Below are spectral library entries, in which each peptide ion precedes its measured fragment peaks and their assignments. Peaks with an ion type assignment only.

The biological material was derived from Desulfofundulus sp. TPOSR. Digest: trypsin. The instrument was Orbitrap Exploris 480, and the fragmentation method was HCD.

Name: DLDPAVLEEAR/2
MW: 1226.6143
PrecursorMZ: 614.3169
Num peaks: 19
102.056 7 Imm-E
141.103 12 internal PA-CO
169.098 20 internal PA
175.121 18 y1
201.125 55 a2
213.089 5 internal DP
229.121 28 b2
246.157 11 y2
268.168 13 internal PAV
284.126 9 internal DPA
344.146 10 b3
442.747 39 y8++
504.241 13 y4
611.313 6 b6
617.329 63 y5
716.394 36 y6
787.437 33 y7
884.489 100 y8
999.518 29 y9
Assignment confidence: 99%

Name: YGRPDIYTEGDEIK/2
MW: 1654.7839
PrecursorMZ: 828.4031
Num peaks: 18
129.103 60 y1-H2O
130.087 15 y1-NH3
147.114 55 y1
260.198 31 y2
371.229 16 y3-H2O
377.192 22 b3
561.295 17 y5
589.277 32 b5
634.285 28 b11++
702.359 16 b6
819.395 27 precursor-H2O++
865.424 20 b7
954.456 13 y8
1067.522 32 y9
1095.520 30 b9
1267.554 35 b11
1396.595 100 b12
1509.680 37 b13
Assignment confidence: 99%

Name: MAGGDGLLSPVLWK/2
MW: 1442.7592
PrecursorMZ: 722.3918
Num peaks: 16
104.054 43 Imm-M
129.103 22 y1-H2O
147.114 29 y1
175.091 100 a2
201.125 20 internal LS
203.087 58 b2
301.116 26 internal AGGD
333.194 52 y2
397.245 25 internal LSPV
432.157 23 b5
446.280 38 y3
642.397 85 y5
729.436 96 y6
842.525 93 y7
1012.632 49 y9
1241.698 75 y12
Assignment confidence: 99%